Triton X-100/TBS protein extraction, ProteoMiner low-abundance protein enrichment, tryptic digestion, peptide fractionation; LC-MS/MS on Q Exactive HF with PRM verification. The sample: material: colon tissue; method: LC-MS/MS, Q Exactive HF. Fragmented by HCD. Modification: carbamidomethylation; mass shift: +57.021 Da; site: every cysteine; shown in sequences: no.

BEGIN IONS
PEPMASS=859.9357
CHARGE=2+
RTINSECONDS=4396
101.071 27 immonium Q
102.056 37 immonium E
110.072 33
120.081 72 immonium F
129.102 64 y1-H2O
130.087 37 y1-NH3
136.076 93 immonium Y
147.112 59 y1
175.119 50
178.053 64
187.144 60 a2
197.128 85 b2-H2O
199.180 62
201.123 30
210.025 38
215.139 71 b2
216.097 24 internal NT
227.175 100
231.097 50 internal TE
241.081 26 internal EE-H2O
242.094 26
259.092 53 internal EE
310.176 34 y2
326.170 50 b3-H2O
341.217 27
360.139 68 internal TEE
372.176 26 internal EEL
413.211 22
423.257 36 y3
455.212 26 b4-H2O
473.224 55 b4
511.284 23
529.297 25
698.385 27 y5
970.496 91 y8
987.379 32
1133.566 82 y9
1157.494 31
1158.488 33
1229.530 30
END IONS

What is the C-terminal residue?
Lysine, K.

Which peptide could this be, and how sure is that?
LTEELYGNTFQLYK
Confidence: 0.99
Close rivals: none close

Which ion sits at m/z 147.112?
Peak at m/z 147.112, assigned y1: the last residue (K), charge 1+.

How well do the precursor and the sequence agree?
Error +0.3 ppm vs. calculated m/z 859.9354.

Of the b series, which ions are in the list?
b2 and b4.

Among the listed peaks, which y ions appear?
y1, y2, y3, y5, y8 and y9.